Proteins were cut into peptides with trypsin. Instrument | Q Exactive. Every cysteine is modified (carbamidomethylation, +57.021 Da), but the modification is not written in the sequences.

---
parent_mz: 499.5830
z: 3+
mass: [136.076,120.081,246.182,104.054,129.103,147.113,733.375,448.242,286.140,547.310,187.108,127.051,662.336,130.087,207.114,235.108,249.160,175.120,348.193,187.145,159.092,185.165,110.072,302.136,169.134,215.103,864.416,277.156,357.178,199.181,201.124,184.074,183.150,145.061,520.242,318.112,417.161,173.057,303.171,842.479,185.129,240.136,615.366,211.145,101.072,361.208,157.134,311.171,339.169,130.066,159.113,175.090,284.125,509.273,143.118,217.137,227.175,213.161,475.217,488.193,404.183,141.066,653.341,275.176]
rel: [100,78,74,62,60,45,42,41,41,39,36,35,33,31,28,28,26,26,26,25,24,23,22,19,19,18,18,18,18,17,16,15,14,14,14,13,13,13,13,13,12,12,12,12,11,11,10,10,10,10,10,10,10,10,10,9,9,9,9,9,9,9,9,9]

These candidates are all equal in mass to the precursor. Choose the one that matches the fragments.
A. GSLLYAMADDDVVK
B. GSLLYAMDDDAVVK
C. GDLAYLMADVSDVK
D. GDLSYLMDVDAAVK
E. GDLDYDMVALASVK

C; GDLAYLMADVSDVK.

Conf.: very strong
Peaks accounted for: 136.076: imm Y | 246.182: y2 | 104.054: imm M | 129.103: y1-H2O | 147.113: y1 | 733.375: y7 | 448.242: y4 | 286.140: b3 | 547.310: y5 | 187.108: int VS | 662.336: y6 | 130.087: y1-NH3 | 207.114: int AY-CO | 235.108: int AY | 249.160: int YL-CO | 348.193: int LAY | 302.136: int DVS | 215.103: int DV | 864.416: y8 | 277.156: int YL | 357.178: b4 | 145.061: a2 | 520.242: b5 | 318.112: int MAD | 417.161: int DVSD | 173.057: b2 | 185.129: int LA | 361.208: y3 | 157.134: int LA-CO | 339.169: b4-H2O | 159.113: int VS-CO | 284.125: int DVS-H2O